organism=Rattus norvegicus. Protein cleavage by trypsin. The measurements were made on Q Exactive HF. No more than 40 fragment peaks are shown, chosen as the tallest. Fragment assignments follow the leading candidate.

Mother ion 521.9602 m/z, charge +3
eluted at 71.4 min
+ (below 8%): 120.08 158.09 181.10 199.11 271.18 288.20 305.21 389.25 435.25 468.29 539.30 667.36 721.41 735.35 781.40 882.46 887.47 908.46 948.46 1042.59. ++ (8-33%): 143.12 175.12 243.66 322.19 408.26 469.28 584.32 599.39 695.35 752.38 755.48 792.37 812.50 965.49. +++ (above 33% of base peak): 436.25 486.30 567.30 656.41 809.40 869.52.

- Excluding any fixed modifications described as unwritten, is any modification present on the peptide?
  Yep: a TMTpro tag on the N-terminus.

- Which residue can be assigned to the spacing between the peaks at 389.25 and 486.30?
  A gap of 97.05 fits proline (P), residue mass 97.05.

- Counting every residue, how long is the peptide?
  A total of 12 residues.

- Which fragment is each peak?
  158.09  y1-NH3
175.12  y1
181.10  int. PT-H2O
199.11  int. PT
243.66  y4^2
271.18  y2-NH3
288.20  y2
305.21  whole tag
389.25  y3
408.26  a1
436.25  b1
468.29  y4-H2O
469.28  y4-NH3
486.30  y4
539.30  a2
567.30  b2
599.39  y5
656.41  y6
667.36  a3
695.35  b3
735.35  b4-NH3
752.38  b4
755.48  y7
781.40  a5
792.37  b5-NH3
809.40  b5
812.50  y8
869.52  y9
908.46  b6
948.46  b7-NH3
965.49  b7

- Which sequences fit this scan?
  [TMTpro]-MMQGGVGIPTIR
Match probability: 0.99

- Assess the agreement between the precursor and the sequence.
  Error in ppm: -0.6 (calculated m/z 521.9605).

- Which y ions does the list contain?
  y1, y2, y3, y4, y5, y6, y7, y8 and y9.

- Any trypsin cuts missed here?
  Missed cleavages: none.

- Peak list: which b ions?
  b1, b2, b3, b4, b5, b6 and b7.